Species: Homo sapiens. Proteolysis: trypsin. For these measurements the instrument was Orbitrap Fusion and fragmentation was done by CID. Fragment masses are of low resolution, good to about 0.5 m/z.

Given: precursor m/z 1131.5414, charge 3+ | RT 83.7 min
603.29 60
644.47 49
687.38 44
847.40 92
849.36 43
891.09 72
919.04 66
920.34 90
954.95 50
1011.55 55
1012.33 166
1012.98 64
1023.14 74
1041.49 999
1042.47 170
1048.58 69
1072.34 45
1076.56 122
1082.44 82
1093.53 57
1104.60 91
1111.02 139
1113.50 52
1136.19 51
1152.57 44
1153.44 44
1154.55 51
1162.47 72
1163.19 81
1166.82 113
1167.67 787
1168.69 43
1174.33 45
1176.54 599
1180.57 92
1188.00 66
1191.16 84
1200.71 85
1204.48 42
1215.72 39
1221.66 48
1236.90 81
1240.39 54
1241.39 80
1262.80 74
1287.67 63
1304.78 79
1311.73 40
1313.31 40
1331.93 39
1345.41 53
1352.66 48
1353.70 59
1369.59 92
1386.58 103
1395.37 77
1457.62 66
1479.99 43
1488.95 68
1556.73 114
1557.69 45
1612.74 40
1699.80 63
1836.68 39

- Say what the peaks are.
  687.38 is y5 | 1041.49 is y8 +PPC[Carbamidomethyl] | 1154.55 is y9 +I | 1241.39 is y10 +S | 1369.59 is y11 +Q | 1612.74 is y13 +QD | 1699.80 is y14 +S | 1836.68 is y15 +H | 919.04 is y15^2 | 1236.90 is y22^2 | 849.36 is b5 | 920.34 is b6 +A | 1287.67 is b10 | 1386.58 is b11 +V | 1556.73 is b13 +AV | 954.95 is b16^2 +HSQ | 1012.33 is b17^2 +D | 1076.56 is b18^2 +Q | 1176.54 is b20^2 +SI | 1353.70 is b23^2 +PPC[Carbamidomethyl] | 1352.66 is y11-NH3 | 1111.02 is b19-H2O^2 | 1167.67 is b20-H2O^2 | 847.40 is y6 or b14^2 | 1042.47 is y8+i | 1557.69 is b13+i

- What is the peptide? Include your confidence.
  [TMT6plex]-C[Carbamidomethyl]AVC[Carbamidomethyl]EAPAQAVAVHSQDQSIPPC[Carbamidomethyl]PQTWR
ID confidence: secure

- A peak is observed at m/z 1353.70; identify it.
  m/z 1353.70 = b23^2; the first 23 residues (CAVCEAPAQAVAVHSQDQSIPPC), charge 2+.

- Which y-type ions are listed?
  y5, y8, y9, y10, y11, y13, y14, y15 and y22.

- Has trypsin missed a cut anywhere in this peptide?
  No site was missed.